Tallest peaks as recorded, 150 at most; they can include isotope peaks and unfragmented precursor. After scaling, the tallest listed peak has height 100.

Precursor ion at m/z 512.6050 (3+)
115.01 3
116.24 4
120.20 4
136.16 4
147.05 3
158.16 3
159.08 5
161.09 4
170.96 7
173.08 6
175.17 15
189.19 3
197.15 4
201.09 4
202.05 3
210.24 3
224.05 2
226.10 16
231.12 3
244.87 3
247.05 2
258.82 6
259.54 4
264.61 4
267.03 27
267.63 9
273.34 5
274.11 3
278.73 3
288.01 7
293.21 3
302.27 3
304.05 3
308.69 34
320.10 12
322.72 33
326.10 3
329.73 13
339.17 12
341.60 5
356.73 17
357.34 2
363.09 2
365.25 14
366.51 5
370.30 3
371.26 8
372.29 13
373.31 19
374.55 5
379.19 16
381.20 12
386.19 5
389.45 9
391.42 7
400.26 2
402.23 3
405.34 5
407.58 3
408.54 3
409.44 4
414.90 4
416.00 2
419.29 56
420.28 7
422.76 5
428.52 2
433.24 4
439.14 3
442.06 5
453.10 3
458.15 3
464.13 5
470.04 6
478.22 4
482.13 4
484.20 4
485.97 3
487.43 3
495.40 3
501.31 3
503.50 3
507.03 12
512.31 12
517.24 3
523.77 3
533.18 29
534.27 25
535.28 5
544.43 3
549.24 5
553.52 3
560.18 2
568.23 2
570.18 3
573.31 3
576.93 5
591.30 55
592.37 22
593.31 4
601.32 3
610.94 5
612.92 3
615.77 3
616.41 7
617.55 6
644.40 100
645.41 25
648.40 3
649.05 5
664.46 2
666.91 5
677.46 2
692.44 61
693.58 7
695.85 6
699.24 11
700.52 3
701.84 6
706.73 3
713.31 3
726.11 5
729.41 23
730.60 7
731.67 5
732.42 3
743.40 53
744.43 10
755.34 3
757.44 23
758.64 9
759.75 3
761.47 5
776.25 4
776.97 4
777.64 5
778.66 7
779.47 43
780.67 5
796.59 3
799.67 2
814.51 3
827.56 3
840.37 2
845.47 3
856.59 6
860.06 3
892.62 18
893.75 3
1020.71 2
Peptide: YRVPQLSTGDMLR [99%]
Monoisotopic mass: 1534.7926 Da | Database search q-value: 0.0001 | Source protein: Adenylate kinase (adk, A9W4R9) | Species: Methylorubrum extorquens | Neutral mass: 1534.793 Da | Stretches of unproven order: Y1-R2, V3-Q5, D10-L12
Peak annotations: 175.17 -> y1+, 267.63 -> y4++, 320.10 -> b2+, 322.72 -> b5++, 379.19 -> b6++, 381.20 -> y7-H2O++, 419.29 -> y3+ or b3+, 507.03 -> precursor-H2O+++, 534.27 -> y4+, 535.28 -> y4+ 13C, 591.30 -> y5+, 592.37 -> y5+ 13C, 644.40 -> b5+, 645.41 -> b5+ 13C, 692.44 -> y6+, 693.58 -> y6+ 13C, 757.44 -> b6+, 779.47 -> y7+, 780.67 -> y7+ 13C, 892.62 -> y8+, 893.75 -> y8+ 13C

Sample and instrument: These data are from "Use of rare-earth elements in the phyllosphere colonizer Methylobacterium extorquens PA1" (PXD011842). The sample was prepared from Methylorubrum extorquens PA1. Recorded for this sample: strain: PA1; material: bacterial cells; setting: in planta (Arabidopsis thaliana phyllosphere). Cleavage enzyme: trypsin. Peptides were fragmented with HCD and the spectra were recorded on Orbitrap Fusion. Fragment tolerance: 0.5 m/z.